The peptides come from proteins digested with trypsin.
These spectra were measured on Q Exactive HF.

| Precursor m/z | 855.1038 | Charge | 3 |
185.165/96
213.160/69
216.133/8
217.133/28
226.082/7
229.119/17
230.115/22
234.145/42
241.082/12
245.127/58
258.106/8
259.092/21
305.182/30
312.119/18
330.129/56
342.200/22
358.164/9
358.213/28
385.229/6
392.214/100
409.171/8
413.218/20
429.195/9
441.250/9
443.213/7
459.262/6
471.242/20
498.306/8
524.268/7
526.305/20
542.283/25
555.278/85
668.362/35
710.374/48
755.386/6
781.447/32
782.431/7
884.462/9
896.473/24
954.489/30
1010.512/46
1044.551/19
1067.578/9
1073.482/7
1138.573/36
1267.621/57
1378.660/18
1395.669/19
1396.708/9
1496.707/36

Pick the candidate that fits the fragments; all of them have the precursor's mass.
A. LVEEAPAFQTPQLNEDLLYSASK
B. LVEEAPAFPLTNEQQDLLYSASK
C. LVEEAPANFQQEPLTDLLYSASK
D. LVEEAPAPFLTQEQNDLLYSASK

Answer: D

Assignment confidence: 99%
Explained peaks:
  392.214 y4
  185.165 a2
  555.278 y5
  213.160 b2
  245.127 internal PF
  1267.621 y11
  330.129 internal EEA
  710.374 b7
  1010.512 y9
  234.145 y2
  1496.707 y13
  1138.573 y10
  668.362 y6
  781.447 y7
  305.182 y3
  954.489 b9
  358.213 internal PFL
  217.133 internal PF-CO
  542.283 b5
  896.473 y8
  342.200 b3
  230.115 internal TQ
  259.092 internal EE
  413.218 internal PAPF
  471.242 b4
  526.305 internal PAPFL
  1395.669 y12
  1378.660 y12-NH3
  312.119 internal EEA-H2O
  229.119 internal VE
  241.082 internal EE-H2O
  429.195 internal VEEA
  1067.578 b10
  216.133 y2-H2O
  258.106 internal QE
  409.171 internal YSAS
  524.268 b5-H2O
  459.262 internal PFLT